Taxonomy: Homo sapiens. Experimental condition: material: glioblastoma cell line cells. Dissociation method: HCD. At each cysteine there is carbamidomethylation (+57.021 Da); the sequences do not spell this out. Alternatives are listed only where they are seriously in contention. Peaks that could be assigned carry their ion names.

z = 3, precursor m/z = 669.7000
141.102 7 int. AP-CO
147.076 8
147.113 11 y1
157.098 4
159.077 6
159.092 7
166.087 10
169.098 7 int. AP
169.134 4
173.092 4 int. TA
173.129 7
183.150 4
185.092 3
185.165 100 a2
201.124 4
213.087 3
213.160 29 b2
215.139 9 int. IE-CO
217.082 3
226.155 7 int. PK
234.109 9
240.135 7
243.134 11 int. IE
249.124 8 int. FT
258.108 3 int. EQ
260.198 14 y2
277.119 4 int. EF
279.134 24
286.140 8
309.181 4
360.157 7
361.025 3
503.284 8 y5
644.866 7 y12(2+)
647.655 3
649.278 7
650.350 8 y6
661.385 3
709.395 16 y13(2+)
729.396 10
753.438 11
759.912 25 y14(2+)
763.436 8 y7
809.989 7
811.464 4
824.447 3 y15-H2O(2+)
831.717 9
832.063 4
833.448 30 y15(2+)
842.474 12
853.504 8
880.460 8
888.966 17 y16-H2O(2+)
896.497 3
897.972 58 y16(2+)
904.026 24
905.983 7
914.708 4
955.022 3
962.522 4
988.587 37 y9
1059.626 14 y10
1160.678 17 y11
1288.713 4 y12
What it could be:
1) VIEFTEQTAPKIFGGEIK	high
Mods: none | Chemical formula: C93H147N21O28 | Mass error: +2.9 ppm | From protein: Protein disulfide-isomerase (P4HB, P07237) | Location: 237-254 | Measured neutral mass: 2006.078 Da